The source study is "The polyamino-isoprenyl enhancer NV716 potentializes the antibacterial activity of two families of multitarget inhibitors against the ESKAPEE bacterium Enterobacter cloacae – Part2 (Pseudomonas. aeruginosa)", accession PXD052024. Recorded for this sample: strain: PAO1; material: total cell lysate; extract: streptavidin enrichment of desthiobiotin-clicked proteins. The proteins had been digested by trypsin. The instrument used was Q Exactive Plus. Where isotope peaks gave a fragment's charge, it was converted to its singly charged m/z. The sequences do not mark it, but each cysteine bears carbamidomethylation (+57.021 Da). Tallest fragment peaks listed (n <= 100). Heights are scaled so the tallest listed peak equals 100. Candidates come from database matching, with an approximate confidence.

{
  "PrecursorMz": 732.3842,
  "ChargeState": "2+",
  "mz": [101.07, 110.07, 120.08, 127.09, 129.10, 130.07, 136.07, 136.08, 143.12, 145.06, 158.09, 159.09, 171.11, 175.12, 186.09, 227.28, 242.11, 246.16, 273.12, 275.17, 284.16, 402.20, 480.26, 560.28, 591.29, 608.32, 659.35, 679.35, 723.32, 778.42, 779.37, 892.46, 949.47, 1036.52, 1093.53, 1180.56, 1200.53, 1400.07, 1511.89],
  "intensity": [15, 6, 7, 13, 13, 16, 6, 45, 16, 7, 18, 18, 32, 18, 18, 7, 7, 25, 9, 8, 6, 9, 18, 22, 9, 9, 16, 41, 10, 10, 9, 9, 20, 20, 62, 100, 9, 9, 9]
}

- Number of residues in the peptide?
  15 residues long.

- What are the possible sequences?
  VAISGSGNVAQYAAR, probability 0.99

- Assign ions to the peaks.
  y12 1180.56, y11 1093.53, Imm-Y 136.08, y6 679.35, b2 171.11, y2 246.16, y9 949.47, y10 1036.52, y1-NH3 158.09, y1 175.12, y4 480.26, a2 143.12, Imm-Q 101.07, y7 778.42, y5 608.32, y5-NH3 591.29, y8 892.46, internal SG 145.06

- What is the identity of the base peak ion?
  m/z 1180.56: y12, the last 12 residues (SGSGNVAQYAAR), charge 1+.

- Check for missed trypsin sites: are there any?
  Count: 0.